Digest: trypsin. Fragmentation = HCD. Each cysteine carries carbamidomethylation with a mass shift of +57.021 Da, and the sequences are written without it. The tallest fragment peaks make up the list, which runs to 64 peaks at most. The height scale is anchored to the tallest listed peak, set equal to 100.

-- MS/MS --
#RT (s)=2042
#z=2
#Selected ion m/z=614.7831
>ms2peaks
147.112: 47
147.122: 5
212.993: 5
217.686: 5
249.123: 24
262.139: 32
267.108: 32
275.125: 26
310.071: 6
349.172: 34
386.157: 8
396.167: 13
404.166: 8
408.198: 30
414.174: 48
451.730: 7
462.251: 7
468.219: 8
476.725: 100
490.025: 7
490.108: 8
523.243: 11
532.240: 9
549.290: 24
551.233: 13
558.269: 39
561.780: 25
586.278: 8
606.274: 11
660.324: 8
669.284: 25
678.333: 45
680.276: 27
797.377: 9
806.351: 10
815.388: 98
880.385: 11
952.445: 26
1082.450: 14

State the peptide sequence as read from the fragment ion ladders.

The precursor m/z of 614.7831 at charge 2+ translates to a neutral mass of 1227.552 Da.

y fragments, read from the C-terminus, starting with one water and one proton (19.018):
y1 147.112: +128.094 = K
y2 262.139: +115.027 = D
y3 349.172: +87.033 = S
y4 462.251: +113.079 = L/I
y5 549.290: +87.039 = S
y6 678.333: +129.043 = E
y7 815.388: +137.055 = H
y8 952.445: +137.057 = H
Whole peptide (MH+) minus the last y ion: 276.11 = possibly E + F (order not shown)

Start at 1.007 (a proton) and follow the b series from the N-terminus:
b ion 414.174: +413.167 = a stretch that the mass alone does not identify
b ion 551.233: +137.059 = H
b ion 680.276: +129.043 = E
b ion 880.385: +200.109 = possibly L/I + S, or T + V (order not shown)
b ion 1082.450: +202.065 = possibly A + M, or D + S (order not shown)
Gap from the last b ion to MH+ - H2O: 128.10 = K

That gives [276.11]HHESLSDK; these steps do not settle the rest. Read L as L or I.

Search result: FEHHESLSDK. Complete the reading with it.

276.11 = FE (calculated 276.111)
Peptide mass: 1227.552 Da (calculated).

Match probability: 99%
What each peak is: 147.112 -> y1; 249.123 -> a2; 262.139 -> y2; 267.108 -> int. EH; 275.125 -> int. HH; 349.172 -> y3; 386.157 -> int. EHH-H2O; 396.167 -> b3-H2O; 404.166 -> int. EHH; 408.198 -> y7++; 414.174 -> b3; 462.251 -> y4; 468.219 -> y8-NH3++; 476.725 -> y8++; 523.243 -> a4; 532.240 -> y9-H2O++; 549.290 -> y5; 551.233 -> b4; 606.274 -> prec-NH3++; 660.324 -> y6-H2O; 678.333 -> y6; 680.276 -> b5; 797.377 -> y7-H2O; 815.388 -> y7; 880.385 -> b7; 952.445 -> y8; 1082.450 -> b9